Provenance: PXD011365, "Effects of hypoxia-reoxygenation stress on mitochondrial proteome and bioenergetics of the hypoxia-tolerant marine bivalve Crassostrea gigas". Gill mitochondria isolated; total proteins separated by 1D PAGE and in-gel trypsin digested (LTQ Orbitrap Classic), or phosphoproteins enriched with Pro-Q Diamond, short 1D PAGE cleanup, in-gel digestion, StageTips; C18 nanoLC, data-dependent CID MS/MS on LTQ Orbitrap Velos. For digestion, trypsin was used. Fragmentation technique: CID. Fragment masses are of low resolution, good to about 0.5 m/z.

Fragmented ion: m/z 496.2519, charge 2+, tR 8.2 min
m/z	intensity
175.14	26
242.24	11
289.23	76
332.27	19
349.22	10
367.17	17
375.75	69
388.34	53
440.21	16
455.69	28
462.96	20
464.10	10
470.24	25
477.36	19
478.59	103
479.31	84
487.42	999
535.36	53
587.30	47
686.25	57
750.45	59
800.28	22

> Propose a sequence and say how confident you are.
QLSQM(ox)VNR (prob. 0.99)

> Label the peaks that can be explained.
175.14 y1; 242.24 b2; 289.23 y2; 375.75 y6(2+); 388.34 y3; 487.42 prec-H2O(2+); 535.36 y4; 587.30 b5-NH3; 686.25 b6-NH3; 750.45 y6

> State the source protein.
Acetyl-coenzyme A synthetase (A0A8W8HUC6), residues 141 to 148 (other genes whose proteins hold it: 1).

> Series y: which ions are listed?
y1, y2, y3, y4 and y6.

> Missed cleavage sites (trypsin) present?
Zero.

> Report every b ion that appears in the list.
b2.